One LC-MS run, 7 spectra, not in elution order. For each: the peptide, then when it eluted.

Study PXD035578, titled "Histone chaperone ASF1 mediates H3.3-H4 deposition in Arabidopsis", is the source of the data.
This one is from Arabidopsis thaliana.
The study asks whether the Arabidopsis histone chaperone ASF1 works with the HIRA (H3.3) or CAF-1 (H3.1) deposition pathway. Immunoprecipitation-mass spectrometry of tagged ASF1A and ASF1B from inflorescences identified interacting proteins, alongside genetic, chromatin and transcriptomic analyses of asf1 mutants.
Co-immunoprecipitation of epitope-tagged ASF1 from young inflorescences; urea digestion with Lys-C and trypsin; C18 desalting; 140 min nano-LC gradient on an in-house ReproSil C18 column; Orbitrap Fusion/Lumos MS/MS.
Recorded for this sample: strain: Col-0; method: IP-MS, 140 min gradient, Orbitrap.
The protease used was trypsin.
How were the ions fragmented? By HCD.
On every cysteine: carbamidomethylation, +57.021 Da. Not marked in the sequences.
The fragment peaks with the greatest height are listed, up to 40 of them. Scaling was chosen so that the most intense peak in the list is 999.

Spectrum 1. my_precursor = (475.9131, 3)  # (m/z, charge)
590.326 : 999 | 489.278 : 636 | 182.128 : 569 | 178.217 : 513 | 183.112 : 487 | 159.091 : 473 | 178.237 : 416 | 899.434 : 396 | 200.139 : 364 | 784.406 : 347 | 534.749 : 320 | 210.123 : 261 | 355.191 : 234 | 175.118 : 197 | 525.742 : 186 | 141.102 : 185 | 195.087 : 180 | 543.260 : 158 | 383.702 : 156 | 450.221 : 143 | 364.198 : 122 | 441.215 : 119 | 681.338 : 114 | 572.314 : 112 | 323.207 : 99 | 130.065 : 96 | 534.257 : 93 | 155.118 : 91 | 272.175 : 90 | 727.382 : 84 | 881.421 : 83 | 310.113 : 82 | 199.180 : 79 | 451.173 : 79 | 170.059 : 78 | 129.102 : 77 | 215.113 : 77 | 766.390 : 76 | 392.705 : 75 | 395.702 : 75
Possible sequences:
#1 QVIWDGHTGSIGR [99%]
Fragment matches:
590.326 : 999 "y6" | 489.278 : 636 "y5" | 182.128 : 569 "unknown" | 178.217 : 513 "unknown" | 183.112 : 487 "unknown" | 159.091 : 473 "imm. W" | 178.237 : 416 "unknown" | 899.434 : 396 "y9" | 200.139 : 364 "a2" | 784.406 : 347 "y8" | 534.749 : 320 "y10-NH3^2+" | 210.123 : 261 "b2-H2O" | 355.191 : 234 "y7-H2O^2+" | 175.118 : 197 "y1" | 525.742 : 186 "unknown" | 141.102 : 185 "unknown" | 195.087 : 180 "GH internal" | 543.260 : 158 "y10^2+" | 383.702 : 156 "y8-H2O^2+" | 450.221 : 143 "y9^2+" | 364.198 : 122 "y7^2+" | 441.215 : 119 "y9-H2O^2+" | 681.338 : 114 "b6-H2O" | 572.314 : 112 "y6-H2O" | 323.207 : 99 "b3-H2O" | 130.065 : 96 "unknown" | 534.257 : 93 "y10-H2O^2+" | 155.118 : 91 "unknown" | 272.175 : 90 "unknown" | 727.382 : 84 "y7" | 881.421 : 83 "y9-H2O" | 310.113 : 82 "DGH internal" | 199.180 : 79 "unknown" | 451.173 : 79 "unknown" | 170.059 : 78 "unknown" | 129.102 : 77 "unknown" | 215.113 : 77 "y2-NH3" | 766.390 : 76 "y8-H2O" | 392.705 : 75 "y8^2+" | 395.702 : 75 "unknown"
tR = 51.2 min

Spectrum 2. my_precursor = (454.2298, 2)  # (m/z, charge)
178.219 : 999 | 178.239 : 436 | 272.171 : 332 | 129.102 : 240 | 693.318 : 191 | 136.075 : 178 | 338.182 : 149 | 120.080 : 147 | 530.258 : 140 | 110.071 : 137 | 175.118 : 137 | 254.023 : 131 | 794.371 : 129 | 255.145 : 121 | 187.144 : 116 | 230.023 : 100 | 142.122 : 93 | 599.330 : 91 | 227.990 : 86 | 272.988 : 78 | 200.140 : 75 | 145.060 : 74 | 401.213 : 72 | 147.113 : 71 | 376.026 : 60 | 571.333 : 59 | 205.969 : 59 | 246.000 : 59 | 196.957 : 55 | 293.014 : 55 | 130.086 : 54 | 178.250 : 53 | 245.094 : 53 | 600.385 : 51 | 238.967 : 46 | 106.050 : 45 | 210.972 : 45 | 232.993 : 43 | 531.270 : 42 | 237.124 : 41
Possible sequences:
#1 LTYEEPR [99%]
Fragment matches:
178.219 : 999 "unknown" | 178.239 : 436 "unknown" | 272.171 : 332 "y2" | 129.102 : 240 "unknown" | 693.318 : 191 "y5" | 136.075 : 178 "imm. Y" | 338.182 : 149 "unknown" | 120.080 : 147 "unknown" | 530.258 : 140 "y4" | 110.071 : 137 "unknown" | 175.118 : 137 "y1" | 254.023 : 131 "unknown" | 794.371 : 129 "y6" | 255.145 : 121 "y2-NH3" | 187.144 : 116 "a2" | 230.023 : 100 "unknown" | 142.122 : 93 "unknown" | 599.330 : 91 "unknown" | 227.990 : 86 "unknown" | 272.988 : 78 "unknown" | 200.140 : 75 "unknown" | 145.060 : 74 "unknown" | 401.213 : 72 "y3" | 147.113 : 71 "unknown" | 376.026 : 60 "unknown" | 571.333 : 59 "unknown" | 205.969 : 59 "unknown" | 246.000 : 59 "unknown" | 196.957 : 55 "unknown" | 293.014 : 55 "unknown" | 130.086 : 54 "unknown" | 178.250 : 53 "unknown" | 245.094 : 53 "unknown" | 600.385 : 51 "unknown" | 238.967 : 46 "unknown" | 106.050 : 45 "unknown" | 210.972 : 45 "unknown" | 232.993 : 43 "unknown" | 531.270 : 42 "unknown" | 237.124 : 41 "unknown"
tR = 25.5 min

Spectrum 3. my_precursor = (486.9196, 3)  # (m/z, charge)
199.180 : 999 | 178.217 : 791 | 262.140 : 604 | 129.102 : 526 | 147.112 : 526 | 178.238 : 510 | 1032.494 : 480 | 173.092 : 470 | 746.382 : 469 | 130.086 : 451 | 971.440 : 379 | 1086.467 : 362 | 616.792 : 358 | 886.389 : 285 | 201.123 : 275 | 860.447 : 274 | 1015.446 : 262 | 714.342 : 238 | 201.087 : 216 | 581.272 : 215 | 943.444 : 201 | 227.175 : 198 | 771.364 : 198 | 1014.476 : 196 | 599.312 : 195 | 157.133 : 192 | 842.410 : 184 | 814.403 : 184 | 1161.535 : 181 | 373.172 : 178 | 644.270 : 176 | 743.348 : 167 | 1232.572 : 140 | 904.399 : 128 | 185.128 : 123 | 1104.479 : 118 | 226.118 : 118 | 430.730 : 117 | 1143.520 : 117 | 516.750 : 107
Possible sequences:
#1 ILAEGDDRVVEDK [99%]
Fragment matches:
199.180 : 999 "a2" | 178.217 : 791 "unknown" | 262.140 : 604 "y2" | 129.102 : 526 "y1-H2O" | 147.112 : 526 "y1" | 178.238 : 510 "unknown" | 1032.494 : 480 "y9" | 173.092 : 470 "AE-CO internal" | 746.382 : 469 "unknown" | 130.086 : 451 "y1-NH3" | 971.440 : 379 "unknown" | 1086.467 : 362 "unknown" | 616.792 : 358 "y11^2+" | 886.389 : 285 "unknown" | 201.123 : 275 "unknown" | 860.447 : 274 "y7" | 1015.446 : 262 "unknown" | 714.342 : 238 "unknown" | 201.087 : 216 "AE internal" | 581.272 : 215 "y10^2+" | 943.444 : 201 "unknown" | 227.175 : 198 "b2" | 771.364 : 198 "unknown" | 1014.476 : 196 "y9-H2O" | 599.312 : 195 "unknown" | 157.133 : 192 "LA-CO internal" | 842.410 : 184 "unknown" | 814.403 : 184 "unknown" | 1161.535 : 181 "y10" | 373.172 : 178 "y3-H2O" | 644.270 : 176 "unknown" | 743.348 : 167 "unknown" | 1232.572 : 140 "y11" | 904.399 : 128 "unknown" | 185.128 : 123 "LA internal" | 1104.479 : 118 "unknown" | 226.118 : 118 "unknown" | 430.730 : 117 "y7^2+" | 1143.520 : 117 "y10-H2O" | 516.750 : 107 "y9^2+"
tR = 32.6 min

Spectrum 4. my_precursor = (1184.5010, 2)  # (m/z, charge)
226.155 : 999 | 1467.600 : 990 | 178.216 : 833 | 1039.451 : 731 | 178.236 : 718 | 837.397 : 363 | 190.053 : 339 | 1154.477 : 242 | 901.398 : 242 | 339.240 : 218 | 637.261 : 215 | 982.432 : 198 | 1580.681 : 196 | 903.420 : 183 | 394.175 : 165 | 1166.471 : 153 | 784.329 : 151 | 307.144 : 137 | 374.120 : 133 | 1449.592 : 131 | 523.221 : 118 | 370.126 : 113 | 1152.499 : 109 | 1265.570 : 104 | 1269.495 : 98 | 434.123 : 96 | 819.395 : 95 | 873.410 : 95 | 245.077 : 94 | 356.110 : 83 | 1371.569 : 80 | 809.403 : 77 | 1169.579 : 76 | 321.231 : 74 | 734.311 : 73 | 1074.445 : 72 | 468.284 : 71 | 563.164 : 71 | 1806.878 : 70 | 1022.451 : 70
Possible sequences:
#1 [+42.0106]-M[+15.9949]EDEPKLPTDDGPTFNESCK [99%]
Fragment matches:
226.155 : 999 "PK internal" | 1467.600 : 990 "y13" | 178.216 : 833 "unknown" | 1039.451 : 731 "y9" | 178.236 : 718 "unknown" | 837.397 : 363 "b7-CH4SO" | 190.053 : 339 "b1" | 1154.477 : 242 "y10" | 901.398 : 242 "b7" | 339.240 : 218 "PKL internal" | 637.261 : 215 "y5" | 982.432 : 198 "y8" | 1580.681 : 196 "y14" | 903.420 : 183 "y16^2+" | 394.175 : 165 "y3" | 1166.471 : 153 "unknown" | 784.329 : 151 "y6" | 307.144 : 137 "y2" | 374.120 : 133 "EDE internal" | 1449.592 : 131 "y13-H2O" | 523.221 : 118 "y4" | 370.126 : 113 "b3-CH4SO" | 1152.499 : 109 "p-CH4SO^2+" | 1265.570 : 104 "unknown" | 1269.495 : 98 "y11" | 434.123 : 96 "b3" | 819.395 : 95 "unknown" | 873.410 : 95 "unknown" | 245.077 : 94 "ED internal" | 356.110 : 83 "EDE-H2O internal" | 1371.569 : 80 "unknown" | 809.403 : 77 "unknown" | 1169.579 : 76 "unknown" | 321.231 : 74 "unknown" | 734.311 : 73 "y13^2+" | 1074.445 : 72 "unknown" | 468.284 : 71 "EPKL internal" | 563.164 : 71 "b4" | 1806.878 : 70 "unknown" | 1022.451 : 70 "unknown"
tR = 71.2 min

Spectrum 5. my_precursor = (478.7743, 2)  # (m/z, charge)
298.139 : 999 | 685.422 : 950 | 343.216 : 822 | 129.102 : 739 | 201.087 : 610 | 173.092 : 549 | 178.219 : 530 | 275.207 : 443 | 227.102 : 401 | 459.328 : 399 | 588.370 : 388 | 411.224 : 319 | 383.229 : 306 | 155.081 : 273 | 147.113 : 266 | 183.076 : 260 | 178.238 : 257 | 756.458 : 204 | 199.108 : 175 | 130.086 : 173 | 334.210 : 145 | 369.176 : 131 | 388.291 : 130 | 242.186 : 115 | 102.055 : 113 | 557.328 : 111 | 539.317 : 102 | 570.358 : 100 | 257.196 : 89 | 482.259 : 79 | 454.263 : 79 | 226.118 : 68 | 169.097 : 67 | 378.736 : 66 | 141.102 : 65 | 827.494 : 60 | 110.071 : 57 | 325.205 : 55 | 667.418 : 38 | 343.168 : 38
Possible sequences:
#1 EAAPEAIKK [99%]
Fragment matches:
298.139 : 999 "APE internal" | 685.422 : 950 "y6" | 343.216 : 822 "y6^2+" | 129.102 : 739 "y1-H2O" | 201.087 : 610 "b2" | 173.092 : 549 "a2" | 178.219 : 530 "unknown" | 275.207 : 443 "y2" | 227.102 : 401 "PE internal" | 459.328 : 399 "y4" | 588.370 : 388 "y5" | 411.224 : 319 "PEAI internal" | 383.229 : 306 "unknown" | 155.081 : 273 "unknown" | 147.113 : 266 "y1" | 183.076 : 260 "b2-H2O" | 178.238 : 257 "unknown" | 756.458 : 204 "y7" | 199.108 : 175 "PE-CO internal" | 130.086 : 173 "y1-NH3" | 334.210 : 145 "y6-H2O^2+" | 369.176 : 131 "b4" | 388.291 : 130 "y3" | 242.186 : 115 "IK internal" | 102.055 : 113 "a1" | 557.328 : 111 "unknown" | 539.317 : 102 "PEAIK internal" | 570.358 : 100 "y5-H2O" | 257.196 : 89 "y2-H2O" | 482.259 : 79 "unknown" | 454.263 : 79 "unknown" | 226.118 : 68 "unknown" | 169.097 : 67 "AP internal" | 378.736 : 66 "y7^2+" | 141.102 : 65 "AP-CO internal" | 827.494 : 60 "y8" | 110.071 : 57 "unknown" | 325.205 : 55 "unknown" | 667.418 : 38 "y6-H2O" | 343.168 : 38 "unknown"
tR = 9.5 min

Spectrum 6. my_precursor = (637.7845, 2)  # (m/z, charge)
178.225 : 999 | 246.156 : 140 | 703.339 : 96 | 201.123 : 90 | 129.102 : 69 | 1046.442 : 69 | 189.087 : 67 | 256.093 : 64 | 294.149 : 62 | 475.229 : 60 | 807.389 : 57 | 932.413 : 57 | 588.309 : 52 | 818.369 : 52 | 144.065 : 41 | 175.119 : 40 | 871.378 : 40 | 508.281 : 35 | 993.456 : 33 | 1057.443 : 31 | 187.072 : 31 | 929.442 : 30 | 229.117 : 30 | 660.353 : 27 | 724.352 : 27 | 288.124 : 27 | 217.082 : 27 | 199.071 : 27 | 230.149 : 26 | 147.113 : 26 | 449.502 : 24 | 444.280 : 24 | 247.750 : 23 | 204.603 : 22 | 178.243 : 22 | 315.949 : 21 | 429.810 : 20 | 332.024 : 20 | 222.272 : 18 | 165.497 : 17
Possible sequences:
#1 VENNDDLNDAR [99%]
Fragment matches:
178.225 : 999 "unknown" | 246.156 : 140 "y2" | 703.339 : 96 "y6" | 201.123 : 90 "a2" | 129.102 : 69 "unknown" | 1046.442 : 69 "y9" | 189.087 : 67 "unknown" | 256.093 : 64 "unknown" | 294.149 : 62 "unknown" | 475.229 : 60 "y4" | 807.389 : 57 "unknown" | 932.413 : 57 "y8" | 588.309 : 52 "y5" | 818.369 : 52 "y7" | 144.065 : 41 "unknown" | 175.119 : 40 "y1" | 871.378 : 40 "unknown" | 508.281 : 35 "unknown" | 993.456 : 33 "unknown" | 1057.443 : 31 "unknown" | 187.072 : 31 "unknown" | 929.442 : 30 "unknown" | 229.117 : 30 "b2" | 660.353 : 27 "unknown" | 724.352 : 27 "unknown" | 288.124 : 27 "unknown" | 217.082 : 27 "unknown" | 199.071 : 27 "unknown" | 230.149 : 26 "unknown" | 147.113 : 26 "unknown" | 449.502 : 24 "unknown" | 444.280 : 24 "unknown" | 247.750 : 23 "unknown" | 204.603 : 22 "unknown" | 178.243 : 22 "unknown" | 315.949 : 21 "unknown" | 429.810 : 20 "unknown" | 332.024 : 20 "unknown" | 222.272 : 18 "unknown" | 165.497 : 17 "unknown"
tR = 14.9 min

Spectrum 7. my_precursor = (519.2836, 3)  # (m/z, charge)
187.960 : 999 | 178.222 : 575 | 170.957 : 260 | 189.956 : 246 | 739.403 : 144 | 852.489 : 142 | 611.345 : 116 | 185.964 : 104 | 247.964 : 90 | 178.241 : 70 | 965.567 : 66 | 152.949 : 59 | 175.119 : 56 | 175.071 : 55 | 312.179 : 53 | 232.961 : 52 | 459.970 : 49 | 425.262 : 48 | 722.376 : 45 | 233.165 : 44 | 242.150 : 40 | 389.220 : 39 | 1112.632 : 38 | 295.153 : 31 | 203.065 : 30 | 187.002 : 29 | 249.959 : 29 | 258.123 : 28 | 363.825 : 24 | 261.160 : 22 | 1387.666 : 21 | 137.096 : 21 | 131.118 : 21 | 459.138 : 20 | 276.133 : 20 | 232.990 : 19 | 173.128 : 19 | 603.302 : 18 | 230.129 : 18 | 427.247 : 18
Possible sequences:
#1 DSLQFLIQWLHR [99%]
Fragment matches:
187.960 : 999 "unknown" | 178.222 : 575 "unknown" | 170.957 : 260 "unknown" | 189.956 : 246 "unknown" | 739.403 : 144 "y5" | 852.489 : 142 "y6" | 611.345 : 116 "y4" | 185.964 : 104 "unknown" | 247.964 : 90 "unknown" | 178.241 : 70 "unknown" | 965.567 : 66 "y7" | 152.949 : 59 "unknown" | 175.119 : 56 "y1" | 175.071 : 55 "a2" | 312.179 : 53 "y2" | 232.961 : 52 "unknown" | 459.970 : 49 "unknown" | 425.262 : 48 "y3" | 722.376 : 45 "y5-NH3" | 233.165 : 44 "unknown" | 242.150 : 40 "unknown" | 389.220 : 39 "LQF internal" | 1112.632 : 38 "y8" | 295.153 : 31 "y2-NH3" | 203.065 : 30 "b2" | 187.002 : 29 "unknown" | 249.959 : 29 "unknown" | 258.123 : 28 "unknown" | 363.825 : 24 "unknown" | 261.160 : 22 "unknown" | 1387.666 : 21 "unknown" | 137.096 : 21 "unknown" | 131.118 : 21 "unknown" | 459.138 : 20 "unknown" | 276.133 : 20 "unknown" | 232.990 : 19 "unknown" | 173.128 : 19 "unknown" | 603.302 : 18 "unknown" | 230.129 : 18 "unknown" | 427.247 : 18 "unknown"
tR = 136.7 min